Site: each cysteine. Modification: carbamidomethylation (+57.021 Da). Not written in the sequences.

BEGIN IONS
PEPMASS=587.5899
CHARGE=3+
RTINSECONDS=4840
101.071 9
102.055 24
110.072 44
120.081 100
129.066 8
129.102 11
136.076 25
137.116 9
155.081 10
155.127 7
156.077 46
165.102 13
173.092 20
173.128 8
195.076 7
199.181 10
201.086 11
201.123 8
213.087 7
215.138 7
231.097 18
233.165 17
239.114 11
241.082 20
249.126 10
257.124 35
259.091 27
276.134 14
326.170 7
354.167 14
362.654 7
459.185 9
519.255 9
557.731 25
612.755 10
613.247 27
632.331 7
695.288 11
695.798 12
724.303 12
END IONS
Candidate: EELFQGDAFHQSDTH
Confidence in the match: 0.99
Calculated monoisotopic mass: 1759.7438 Da; Mass error: +2.3 ppm; Explained intensity: 69%; Protein: Glucose-6-phosphate 1-dehydrogenase (G6PD, P11413); Location: 18-32; Organism: Homo sapiens; Observed mass: 1759.748 Da
Peak assignments:
  156.077 y1 +H
  257.124 y2 +T
  129.066 y2++
  459.185 y4 +SD
  724.303 y6 +HQ
  362.654 y6++
  557.731 y10++
  695.288 y12++ +FQ
  259.091 b2 +EE
  239.114 y2-H2O
  612.755 y11-H2O++
  613.247 y11-NH3++
  241.082 b2-H2O
  354.167 b3-H2O
  102.055 a1
  231.097 a2
  276.134 internal-FQ
  101.071 imm Q
  110.072 imm H
  120.081 imm F

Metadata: The biological source of the sample is Homo sapiens. Sample details: material: formalin-fixed paraffin-embedded tumor tissue; clinical group: diffuse large B-cell lymphoma; mixed: patient tumor and super-SILAC cell line standard; extract: tryptic peptides, strong anion exchange fractionation. The technique used to fragment the peptides was HCD.